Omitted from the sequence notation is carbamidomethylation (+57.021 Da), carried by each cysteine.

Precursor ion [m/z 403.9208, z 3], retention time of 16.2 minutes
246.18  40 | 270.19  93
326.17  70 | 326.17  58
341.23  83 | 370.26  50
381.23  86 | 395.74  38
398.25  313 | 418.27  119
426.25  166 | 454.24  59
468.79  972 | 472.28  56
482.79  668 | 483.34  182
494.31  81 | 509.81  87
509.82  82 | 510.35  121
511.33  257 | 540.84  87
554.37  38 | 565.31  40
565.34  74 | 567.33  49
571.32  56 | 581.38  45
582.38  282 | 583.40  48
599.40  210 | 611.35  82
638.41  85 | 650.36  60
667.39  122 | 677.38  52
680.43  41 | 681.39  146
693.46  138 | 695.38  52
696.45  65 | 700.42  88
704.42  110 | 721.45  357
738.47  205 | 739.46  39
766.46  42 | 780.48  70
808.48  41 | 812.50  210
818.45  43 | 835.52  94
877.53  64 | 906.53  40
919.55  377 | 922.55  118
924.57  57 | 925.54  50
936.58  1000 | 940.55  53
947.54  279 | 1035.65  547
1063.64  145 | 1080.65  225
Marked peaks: 246.18 = y2, 270.19 = b2, 326.17 = int PEV, 341.23 = int LAR, 381.23 = b3-NH3, 398.25 = b3, 418.27 = b7^2, 454.24 = int ARPE, 472.28 = y4, 482.79 = b8^2, 483.34 = a4, 494.31 = b4-NH3, 511.33 = b4, 554.37 = a5, 565.34 = b5-NH3, 582.38 = b5, 611.35 = y5-NH3, 721.45 = b6-NH3, 738.47 = b6, 812.50 = y7, 835.52 = b7, 922.55 = y8-H2O, 940.55 = y8, 947.54 = b8-NH3, 1035.65 = y9-H2O, 1063.64 = b9
Interpretation: RLQLARPEVK
Chance of being right: 99%
Calculated mass: 1208.7353 Da; Matched intensity: 47%; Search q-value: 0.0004; Precursor neutral mass: 1208.741 Da; Stretches of unproven order: R1-L2

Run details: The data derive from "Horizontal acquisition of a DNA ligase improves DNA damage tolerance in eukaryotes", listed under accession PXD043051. The analysed material came from Adineta vaga. Recorded for this sample: material: whole animal soluble protein extract. Digestion: trypsin. Tandem mass spectra were obtained on timsTOF Pro.